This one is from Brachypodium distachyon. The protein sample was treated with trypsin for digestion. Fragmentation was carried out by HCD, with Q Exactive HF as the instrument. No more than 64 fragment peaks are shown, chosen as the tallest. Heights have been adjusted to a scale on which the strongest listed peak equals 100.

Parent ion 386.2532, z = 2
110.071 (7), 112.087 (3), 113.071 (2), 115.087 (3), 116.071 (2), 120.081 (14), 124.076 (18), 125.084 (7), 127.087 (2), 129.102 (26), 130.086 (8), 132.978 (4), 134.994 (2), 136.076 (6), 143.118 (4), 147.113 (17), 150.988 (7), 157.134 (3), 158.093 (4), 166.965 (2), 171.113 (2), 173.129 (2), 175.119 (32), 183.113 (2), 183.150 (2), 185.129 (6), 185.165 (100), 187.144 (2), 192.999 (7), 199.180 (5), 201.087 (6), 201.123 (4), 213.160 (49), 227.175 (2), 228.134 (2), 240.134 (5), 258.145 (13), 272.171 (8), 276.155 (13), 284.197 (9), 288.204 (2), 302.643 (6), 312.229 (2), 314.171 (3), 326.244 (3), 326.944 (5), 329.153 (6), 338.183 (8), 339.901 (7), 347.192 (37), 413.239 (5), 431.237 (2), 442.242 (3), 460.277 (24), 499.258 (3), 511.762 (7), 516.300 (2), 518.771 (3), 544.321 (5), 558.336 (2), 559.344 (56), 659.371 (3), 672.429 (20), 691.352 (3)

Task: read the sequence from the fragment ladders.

The precursor m/z of 386.2532 at charge 2+ translates to a neutral mass of 770.492 Da.

Beginning at water plus a proton (19.018), read the y ions from the C-terminus:
y1 147.113: +128.095 = K
y2 276.155: +129.042 = E
y3 347.192: +71.037 = A
y4 460.277: +113.085 = L/I
y5 559.344: +99.067 = V
y6 672.429: +113.085 = L/I
Mass difference, last y ion to MH+: 99.07 = V

The b ladder begins at 1.007 (a proton) and is read from the N-terminus:
b2 213.160: +212.153 = possibly L/I + V (order not shown)
b3 312.229: +99.069 = V

It matches VLVIAEK, which is 770.490 Da by calculation. Note that the steps do not separate L from I.

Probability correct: 0.98
Assigned peaks:
* 129.102 = y1-H2O
* 130.086 = y1-NH3
* 147.113 = y1
* 157.134 = int IA-CO
* 185.129 = int IA
* 185.165 = a2
* 201.087 = int AE
* 213.160 = b2
* 258.145 = y2-H2O
* 276.155 = y2
* 284.197 = int VIA
* 312.229 = b3
* 314.171 = int IAE
* 326.244 = int LVI
* 347.192 = y3
* 413.239 = int VIAE
* 460.277 = y4
* 559.344 = y5
* 672.429 = y6